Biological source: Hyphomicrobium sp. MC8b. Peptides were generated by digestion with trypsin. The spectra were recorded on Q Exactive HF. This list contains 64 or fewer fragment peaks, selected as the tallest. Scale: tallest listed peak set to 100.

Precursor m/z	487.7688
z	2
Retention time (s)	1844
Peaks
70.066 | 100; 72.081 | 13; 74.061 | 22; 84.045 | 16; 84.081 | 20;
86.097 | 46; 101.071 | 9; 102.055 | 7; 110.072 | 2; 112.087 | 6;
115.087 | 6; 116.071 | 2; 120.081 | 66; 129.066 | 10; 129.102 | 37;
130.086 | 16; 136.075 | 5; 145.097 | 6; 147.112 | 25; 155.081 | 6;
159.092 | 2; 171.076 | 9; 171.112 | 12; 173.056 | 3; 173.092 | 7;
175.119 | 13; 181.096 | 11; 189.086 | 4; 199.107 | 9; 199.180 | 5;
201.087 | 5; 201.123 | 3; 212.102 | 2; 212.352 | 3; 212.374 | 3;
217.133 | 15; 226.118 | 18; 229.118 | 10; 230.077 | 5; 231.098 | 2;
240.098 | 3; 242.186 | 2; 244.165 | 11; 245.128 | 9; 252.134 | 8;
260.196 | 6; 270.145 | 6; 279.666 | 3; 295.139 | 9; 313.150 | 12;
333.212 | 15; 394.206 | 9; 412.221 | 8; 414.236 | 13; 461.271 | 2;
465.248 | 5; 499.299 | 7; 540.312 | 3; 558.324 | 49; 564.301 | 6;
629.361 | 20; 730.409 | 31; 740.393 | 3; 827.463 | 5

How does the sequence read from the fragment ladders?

Neutral mass 973.523 Da (precursor m/z 487.7688, 2+).

y ions read from the C-terminal end; the starting point is water plus a proton (19.018):
y1 147.112: +128.094 = K
y3 333.212: +186.100 = a gap (could be S + V, in either order)
y4 461.271: +128.059 = Q
y5 558.324: +97.053 = P
y6 629.361: +71.037 = A
y7 730.409: +101.048 = T
y8 827.463: +97.054 = P
Delta (MH+ - last y): 147.07 = F

What the steps support is FPTAPQ(186.100 Da)K; they leave the rest open.

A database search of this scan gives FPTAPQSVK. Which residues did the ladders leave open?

SV weighs 186.100, for the gap of 186.100.
Calculated mass 973.523 Da; observed 973.523 Da.

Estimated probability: 99%
Marked peaks:
mz,ion
70.066,imm. P
72.081,imm. V
74.061,imm. T
84.045,imm. Q-NH3
84.081,imm. K-NH3
101.071,imm. Q
120.081,imm. F
129.102,y1-H2O
130.086,y1-NH3
145.097,int(TA-CO)
147.112,y1
155.081,int(TA-H2O)
171.112,int(PT-CO)
173.092,int(TA)
181.096,int(PT-H2O)
199.107,int(PT)
217.133,a2
226.118,int(PQ)
245.128,b2
252.134,int(PTA-H2O)
270.145,int(PTA)
279.666,y5++
295.139,int(PQS-H2O)
313.150,int(PQS)
333.212,y3
412.221,int(PQSV)
414.236,y8++
461.271,y4
540.312,y5-H2O
558.324,y5
629.361,y6
730.409,y7
827.463,y8